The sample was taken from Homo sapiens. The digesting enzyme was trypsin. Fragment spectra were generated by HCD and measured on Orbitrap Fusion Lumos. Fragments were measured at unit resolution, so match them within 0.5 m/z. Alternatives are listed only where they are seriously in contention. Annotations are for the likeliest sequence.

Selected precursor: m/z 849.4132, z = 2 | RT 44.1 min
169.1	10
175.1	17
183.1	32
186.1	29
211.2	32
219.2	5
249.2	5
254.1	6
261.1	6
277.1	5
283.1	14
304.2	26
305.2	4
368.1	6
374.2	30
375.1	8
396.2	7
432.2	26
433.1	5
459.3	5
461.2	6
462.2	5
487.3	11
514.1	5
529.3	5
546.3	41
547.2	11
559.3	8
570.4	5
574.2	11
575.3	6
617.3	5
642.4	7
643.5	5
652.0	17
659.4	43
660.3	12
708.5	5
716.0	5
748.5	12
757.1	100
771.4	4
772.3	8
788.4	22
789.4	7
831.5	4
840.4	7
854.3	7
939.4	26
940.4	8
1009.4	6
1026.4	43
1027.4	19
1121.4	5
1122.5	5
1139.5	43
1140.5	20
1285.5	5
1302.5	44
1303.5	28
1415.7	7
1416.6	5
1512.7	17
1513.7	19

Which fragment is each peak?
169.1: b2-NH3, 175.1: y1, 186.1: b2, 283.1: b3, 304.2: y2, 368.1: a4, 396.2: b4, 432.2: y3, 433.1: y3 isotope, 461.2: y7-H2O 2+, 529.3: y4-NH3, 546.3: y4, 547.2: y4 isotope, 559.3: b5, 570.4: y9 2+, 642.4: y5-NH3, 652.0: y10 2+, 659.4: y5, 660.3: y5 isotope, 708.5: y11 2+, 757.1: y12 2+, 771.4: y6-NH3, 788.4: y6, 789.4: y6 isotope, 840.4: prec-H2O 2+, 939.4: y7, 940.4: y7 isotope, 1009.4: y8-NH3, 1026.4: y8, 1027.4: y8 isotope, 1122.5: y9-NH3, 1139.5: y9, 1140.5: y9 isotope, 1285.5: y10-NH3, 1302.5: y10, 1303.5: y10 isotope, 1415.7: y11, 1416.6: y11 isotope, 1512.7: y12, 1513.7: y12 isotope

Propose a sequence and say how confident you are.
GQPLYLSC(+47.98)ELNKER (prob. 0.90)

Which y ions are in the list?
y1, y2, y3, y4, y5, y6, y7, y8, y9, y10, y11 and y12.

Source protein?
Titin (TTN, Q8WZ42), residues 12154 to 12167.